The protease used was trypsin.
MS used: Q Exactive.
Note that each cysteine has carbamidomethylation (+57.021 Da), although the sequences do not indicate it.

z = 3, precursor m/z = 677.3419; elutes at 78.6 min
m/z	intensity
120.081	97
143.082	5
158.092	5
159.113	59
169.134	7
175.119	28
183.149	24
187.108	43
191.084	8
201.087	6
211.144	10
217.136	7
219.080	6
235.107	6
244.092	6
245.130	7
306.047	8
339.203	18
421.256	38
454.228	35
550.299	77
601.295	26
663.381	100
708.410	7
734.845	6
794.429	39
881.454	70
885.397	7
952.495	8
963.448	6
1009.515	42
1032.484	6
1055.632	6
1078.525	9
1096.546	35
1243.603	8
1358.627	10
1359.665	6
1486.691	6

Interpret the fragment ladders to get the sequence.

For precursor m/z 677.3419 and charge 3+: neutral mass 2029.004 Da.

For the y series, read from the C-terminus and start from water plus a proton (19.018):
y1 175.119: +156.101 = R
y3 421.256: +246.137 = a mass that would fit F + V
y4 550.299: +129.043 = E
y5 663.381: +113.082 = L/I
y6 794.429: +131.048 = M
y7 881.454: +87.025 = S
y8 952.495: +71.041 = A
y9 1009.515: +57.020 = G
y10 1096.546: +87.031 = S
y11 1243.603: +147.057 = F
y12 1358.627: +115.024 = D
y13 1486.691: +128.064 = Q
MH+ minus the last y ion: 543.32 = residues left unassigned

b series, N-terminal residue first, counted from a proton (1.007):
b2 187.108: +186.101 = a mass that would fit S + V
b? 1078.525: +891.417 = residues left unassigned

Given the precursor mass, the b ion at 187.108 and the y ion at 1486.691 break bonds that are 357.22 apart: residues left unassigned

Sequence with mass gaps: [gap 186.101][gap 357.22]QDFSGASMLE[gap 246.137]R. L = Leu or Ile.

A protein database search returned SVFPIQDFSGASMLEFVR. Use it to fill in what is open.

186.101 = SV (calculated 186.100)
357.22 = FPI (calculated 357.205)
246.137 = FV (calculated 246.137)
Total: 2028.998 Da calculated, 2029.004 Da from the precursor.

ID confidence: 99%
Peak labels:
imm F 120.081
y1-NH3+ 158.092
a2+ 159.113
y1+ 175.119
int. PI-CO 183.149
b2+ 187.108
int. SM-CO 191.084
int. PI 211.144
int. FP-CO 217.136
int. SM 219.080
int. FS 235.107
int. QD 244.092
int. FP 245.130
int. PIQ 339.203
y3+ 421.256
int. PIQD 454.228
y4+ 550.299
int. PIQDF 601.295
y5+ 663.381
y13-H2O++ 734.845
y6+ 794.429
y7+ 881.454
y8+ 952.495
y9+ 1009.515
b10+ 1078.525
y10+ 1096.546
y11+ 1243.603
y12+ 1358.627
y13+ 1486.691